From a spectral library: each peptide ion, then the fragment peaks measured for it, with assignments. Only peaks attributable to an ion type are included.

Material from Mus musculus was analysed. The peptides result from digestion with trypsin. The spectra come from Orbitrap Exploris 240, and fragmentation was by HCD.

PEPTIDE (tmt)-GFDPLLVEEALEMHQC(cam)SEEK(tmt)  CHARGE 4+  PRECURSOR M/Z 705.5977
110.07; 49.1 immonium H / 120.08; 33.3 immonium F
201.12; 15.4 int VE-CO / 229.11; 15.6 int VE
230.17; 59.1 intact tag / 269.10; 10.2 int MH
330.12; 11.2 int EEA / 358.16; 7.9 int VEE
376.27; 51.1 y1+ / 505.31; 18.1 y2+
549.28; 69.4 b3+ / 573.77; 25.0 y7++
646.33; 59.8 b4+ / 721.38; 29.7 y4+
731.42; 21.9 a5+ / 759.41; 100.0 b5+
844.50; 9.6 a6+ / 872.49; 39.2 b6+
881.41; 41.0 y5+ / 992.44; 19.3 y6-NH3+
1009.46; 29.7 y6+ / 1146.52; 17.7 y7+
1277.56; 8.5 y8+
How sure: secure

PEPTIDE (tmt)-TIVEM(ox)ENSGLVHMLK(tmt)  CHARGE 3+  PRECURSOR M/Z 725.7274
110.07; 100.0 immonium H / 230.17; 58.6 intact tag
237.13; 10.5 int VH / 269.10; 13.1 int HM
277.08; 6.9 int EM(ox) / 331.21; 16.5 b1+
376.27; 50.2 y1+ / 379.23; 27.5 y4++
416.30; 6.5 a2+ / 444.29; 22.4 b2+
489.35; 79.7 y2+ / 515.37; 10.6 a3+
543.36; 40.3 b3+ / 620.39; 96.7 y3+
644.41; 5.0 a4+ / 672.40; 50.1 b4+
755.44; 17.2 b5-CH4SO+ / 757.45; 62.4 y4+
819.43; 9.9 b5+ / 856.52; 16.3 y5+
884.48; 15.4 b6-CH4SO+ / 948.47; 8.0 b6+
998.52; 7.1 b7-CH4SO+ / 1026.62; 4.7 y7+
1062.51; 4.6 b7+ / 1085.55; 8.2 b8-CH4SO+
1142.57; 24.5 b9-CH4SO+ / 1206.56; 10.7 b9+
1255.65; 14.1 b10-CH4SO+ / 1319.65; 4.9 b10+
1354.72; 6.0 b11-CH4SO+ / 1355.72; 6.9 b11-CH4SO+ isotope
How sure: secure

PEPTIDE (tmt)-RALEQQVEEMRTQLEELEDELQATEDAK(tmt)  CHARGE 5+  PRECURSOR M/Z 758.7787
215.14; 5.7 int LE-CO / 217.08; 5.1 int ED-CO
227.06; 7.9 int ED-H2O / 230.17; 11.5 intact tag
242.15; 8.5 int QL / 243.13; 5.6 int LE
245.07; 12.4 int ED / 358.16; 4.8 int VEE
376.27; 32.7 y1+ / 447.31; 46.1 y2+
478.27; 12.7 b6++ / 527.80; 6.1 b7++
562.33; 64.5 y3+ / 592.33; 5.7 b8++
648.00; 5.3 b14+++ / 648.34; 8.8 b14+++ isotope
656.84; 13.4 b9++ / 673.36; 8.9 y4-H2O+
691.02; 20.5 b15+++ / 691.36; 44.5 y4+
734.03; 58.5 b16+++ / 771.73; 11.3 b17+++
772.06; 19.0 b17+++ isotope / 792.42; 38.0 y5+
814.74; 16.5 b18+++ / 815.07; 39.7 b18+++ isotope
845.44; 12.6 y6-H2O+ / 853.08; 56.8 b19+++
853.42; 100.0 b19+++ isotope / 863.45; 24.5 y6+
896.10; 5.2 b20+++ / 914.96; 7.4 b13++
971.51; 5.3 b14++ / 1036.03; 14.6 b15++
1036.53; 23.8 b15++ isotope / 1100.55; 42.0 b16++
1157.08; 11.1 b17++ / 1221.61; 5.8 b18++
1222.11; 13.0 b18++ isotope / 1279.12; 26.9 b19++
1330.65; 5.0 y10-H2O+ / 1343.64; 10.8 b20++
1344.14; 29.7 b20++ isotope
How sure: secure

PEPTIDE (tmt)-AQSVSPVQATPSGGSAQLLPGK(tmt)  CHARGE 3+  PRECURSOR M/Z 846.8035
157.09; 2.1 int SP-CO / 169.13; 4.4 int PV-CO
185.09; 2.8 int SP / 197.13; 3.7 int PV
200.10; 5.4 int QA / 224.10; 2.0 int PSG-H2O
230.17; 11.0 intact tag / 242.11; 1.9 int PSG
265.67; 2.6 y3++ / 283.14; 1.8 int QAT-H2O
299.13; 4.6 int PSGG / 301.15; 1.7 int QAT
301.20; 2.3 b1+ / 325.18; 8.8 int PVQ
376.27; 9.3 y1+ / 386.16; 3.6 int PSGGS
396.22; 1.7 int PVQA / 412.21; 2.2 int SPVQ
429.26; 5.0 b2+ / 433.29; 6.8 y2+
457.20; 2.7 int PSGGSA / 516.29; 10.6 b3+
530.34; 100.0 y3+ / 587.36; 5.3 a4+
597.35; 3.0 b4-H2O+ / 615.36; 24.4 b4+
643.42; 24.0 y4+ / 674.39; 2.9 a5+
684.38; 12.7 b5-H2O+ / 702.39; 53.4 b5+
756.51; 8.0 y5+ / 867.54; 2.0 y6-NH3+
870.51; 6.1 a7+ / 884.56; 2.7 y6+
898.50; 22.3 b7+ / 955.60; 1.9 y7+
998.57; 2.6 a8+ / 1026.56; 15.5 b8+
1069.60; 1.9 a9+ / 1097.60; 11.2 b9+
1170.65; 2.4 a10+ / 1180.64; 1.7 b10-H2O+
1181.62; 1.7 b10-NH3+ / 1198.64; 14.7 b10+
1340.75; 6.0 y12+
How sure: secure